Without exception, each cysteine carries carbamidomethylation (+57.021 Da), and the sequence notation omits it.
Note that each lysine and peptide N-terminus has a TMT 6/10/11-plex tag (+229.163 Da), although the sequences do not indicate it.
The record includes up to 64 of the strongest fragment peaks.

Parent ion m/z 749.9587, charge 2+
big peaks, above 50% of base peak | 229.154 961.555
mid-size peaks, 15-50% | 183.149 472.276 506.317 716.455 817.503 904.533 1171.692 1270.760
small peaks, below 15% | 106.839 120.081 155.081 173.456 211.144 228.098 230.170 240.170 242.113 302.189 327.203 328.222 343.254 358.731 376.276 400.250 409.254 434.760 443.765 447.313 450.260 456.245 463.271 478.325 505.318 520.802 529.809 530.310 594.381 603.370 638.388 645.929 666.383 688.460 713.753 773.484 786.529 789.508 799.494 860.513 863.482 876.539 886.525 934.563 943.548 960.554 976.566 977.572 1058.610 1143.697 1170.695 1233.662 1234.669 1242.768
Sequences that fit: {"LYPLTSGPIVPI": 0.99}
Calculated mass: 1497.9010 Da; Intensity explained: 69%; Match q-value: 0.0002
Ions assigned: 155.08 -> internal-GP, 211.14 -> y2-H2O, 229.15 -> y2, 230.17 -> whole tag, 242.11 -> internal-SGP, 328.22 -> y3, 343.25 -> b1, 456.25 -> internal-PLTSG, 478.33 -> a2, 506.32 -> b2, 603.37 -> b3, 688.46 -> a4, 716.46 -> b4, 789.51 -> a5, 799.49 -> b5-H2O, 817.50 -> b5, 876.54 -> a6, 886.53 -> b6-H2O, 904.53 -> b6, 943.55 -> b7-H2O, 961.56 -> b7, 1058.61 -> b8, 1143.70 -> a9, 1171.69 -> b9, 1242.77 -> a10, 1270.76 -> b10

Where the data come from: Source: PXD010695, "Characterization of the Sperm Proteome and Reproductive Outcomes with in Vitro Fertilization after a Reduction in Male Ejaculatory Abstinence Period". Derived from Homo sapiens. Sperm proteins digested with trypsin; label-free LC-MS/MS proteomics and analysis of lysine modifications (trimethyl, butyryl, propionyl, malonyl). Experimental condition: material: sperm from semen; clinical group: normal. The sample was digested using trypsin. The instrument was Orbitrap Fusion, and the fragmentation method was HCD.